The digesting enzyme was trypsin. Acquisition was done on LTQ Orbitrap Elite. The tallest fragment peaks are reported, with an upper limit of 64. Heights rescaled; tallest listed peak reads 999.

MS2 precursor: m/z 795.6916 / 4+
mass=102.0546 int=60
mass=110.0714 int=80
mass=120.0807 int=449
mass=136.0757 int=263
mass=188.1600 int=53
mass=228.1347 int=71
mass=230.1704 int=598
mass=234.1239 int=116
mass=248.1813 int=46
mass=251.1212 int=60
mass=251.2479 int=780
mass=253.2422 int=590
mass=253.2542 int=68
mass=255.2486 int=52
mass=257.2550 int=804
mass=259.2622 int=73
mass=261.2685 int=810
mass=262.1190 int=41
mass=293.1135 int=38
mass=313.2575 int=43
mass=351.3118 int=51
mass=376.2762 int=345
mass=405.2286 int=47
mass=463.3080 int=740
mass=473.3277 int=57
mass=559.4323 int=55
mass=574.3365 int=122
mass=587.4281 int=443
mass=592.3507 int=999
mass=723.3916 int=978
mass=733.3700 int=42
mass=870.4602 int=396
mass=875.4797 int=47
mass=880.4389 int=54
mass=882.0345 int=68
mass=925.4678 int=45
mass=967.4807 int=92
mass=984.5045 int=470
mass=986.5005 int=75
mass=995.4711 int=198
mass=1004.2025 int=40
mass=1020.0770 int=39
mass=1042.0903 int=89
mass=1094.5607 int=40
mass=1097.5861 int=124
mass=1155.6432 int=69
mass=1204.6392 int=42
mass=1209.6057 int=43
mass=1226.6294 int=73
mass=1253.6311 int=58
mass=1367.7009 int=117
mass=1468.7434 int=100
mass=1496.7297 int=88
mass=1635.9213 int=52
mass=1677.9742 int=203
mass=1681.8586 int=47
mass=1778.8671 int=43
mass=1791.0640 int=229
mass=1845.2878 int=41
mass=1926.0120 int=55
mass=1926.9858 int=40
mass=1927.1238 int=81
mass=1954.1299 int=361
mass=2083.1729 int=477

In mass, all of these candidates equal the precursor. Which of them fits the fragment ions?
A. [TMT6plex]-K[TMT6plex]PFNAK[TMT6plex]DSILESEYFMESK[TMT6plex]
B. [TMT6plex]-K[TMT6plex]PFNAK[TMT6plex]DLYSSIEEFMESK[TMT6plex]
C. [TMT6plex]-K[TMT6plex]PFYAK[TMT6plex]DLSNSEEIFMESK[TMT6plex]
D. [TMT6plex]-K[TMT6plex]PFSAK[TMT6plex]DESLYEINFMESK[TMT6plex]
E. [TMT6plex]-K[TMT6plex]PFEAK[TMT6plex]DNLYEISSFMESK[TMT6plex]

[TMT6plex]-K[TMT6plex]PFSAK[TMT6plex]DESLYEINFMESK[TMT6plex] (D).

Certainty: confident
Assignments:
376.28  y1
463.31  y2
592.35  y3
723.39  y4
870.46  y5
984.50  y6
1097.59  y7
1226.63  y8
587.43  b1
1677.97  b9
1791.06  b10
1954.13  b11
2083.17  b12
1042.09  b12 2+
1155.64  b14 2+
574.34  y3-H2O
967.48  y6-NH3
1209.61  y8-NH3
559.43  a1
228.13  IN internal
234.12  NF-CO internal
262.12  NF internal
293.11  YE internal
875.48  PFSAK[TMT6plex]D internal
102.05  immonium E
120.08  immonium F
136.08  immonium Y
230.17  intact tag